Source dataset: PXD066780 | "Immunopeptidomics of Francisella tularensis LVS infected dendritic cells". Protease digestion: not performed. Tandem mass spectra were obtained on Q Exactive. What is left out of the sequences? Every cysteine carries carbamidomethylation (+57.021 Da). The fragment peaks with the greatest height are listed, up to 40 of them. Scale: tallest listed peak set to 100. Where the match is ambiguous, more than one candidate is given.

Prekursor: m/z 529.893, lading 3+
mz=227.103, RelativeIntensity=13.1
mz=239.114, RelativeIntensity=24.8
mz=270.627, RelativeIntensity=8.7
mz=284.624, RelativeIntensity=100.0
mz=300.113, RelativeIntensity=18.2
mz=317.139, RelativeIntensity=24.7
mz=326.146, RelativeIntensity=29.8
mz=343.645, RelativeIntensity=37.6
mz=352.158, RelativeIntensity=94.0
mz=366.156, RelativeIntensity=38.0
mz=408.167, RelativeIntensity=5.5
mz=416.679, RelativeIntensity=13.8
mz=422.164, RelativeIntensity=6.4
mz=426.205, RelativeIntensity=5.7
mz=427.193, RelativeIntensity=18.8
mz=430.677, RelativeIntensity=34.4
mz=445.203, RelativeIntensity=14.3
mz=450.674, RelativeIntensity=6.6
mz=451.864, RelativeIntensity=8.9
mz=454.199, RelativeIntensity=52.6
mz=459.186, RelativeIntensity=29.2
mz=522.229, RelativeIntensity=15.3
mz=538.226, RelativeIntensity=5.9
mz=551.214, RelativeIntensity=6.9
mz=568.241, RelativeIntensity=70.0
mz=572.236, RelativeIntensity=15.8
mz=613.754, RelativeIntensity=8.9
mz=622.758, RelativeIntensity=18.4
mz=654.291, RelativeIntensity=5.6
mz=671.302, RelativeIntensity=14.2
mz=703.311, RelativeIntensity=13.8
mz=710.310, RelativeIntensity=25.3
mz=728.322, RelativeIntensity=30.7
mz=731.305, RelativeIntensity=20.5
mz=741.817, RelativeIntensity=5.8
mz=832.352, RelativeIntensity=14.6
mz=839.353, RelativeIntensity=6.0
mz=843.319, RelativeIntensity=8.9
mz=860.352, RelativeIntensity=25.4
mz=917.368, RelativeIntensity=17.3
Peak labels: y(4) 445.203; y(6) 671.302; y(7) 728.322; b(2) 317.139; b(3) 454.199; b(4) 568.241; b(4)++ 284.624; b(5) 731.305; b(5)++ 366.156; b(6) 860.352; b(6)++ 430.677; b(7) 917.368; b(7)++ 459.186; b(9)++ 572.236; b(10)++ 622.758; b(12)++ 741.817; y(3)-H2O 326.146; y(4)-H2O 427.193; y(7)-H2O 710.310; y(8)-H2O 839.353; b(2)-NH3 300.113; b(4)-NH3 551.214; b(6)-NH3 843.319; b(6)-NH3++ 422.164; b(7)-NH3++ 450.674; b(10)-H2O++ 613.754; a(3) 426.205; a(5) 703.311; a(6) 832.352; internal-PE 227.103; internal-TH 239.114
ID: CRHNYEGPETHTS
Estimated confidence: 0.99
Modifications: only the fixed ones
Elemental formula: C64H94N22O24S
Theoretical neutral mass: 1586.6532 Da
Intensity explained: 79%
Backbone bonds with an ion: 9 of 12
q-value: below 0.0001
Precursor neutral mass: 1586.657 Da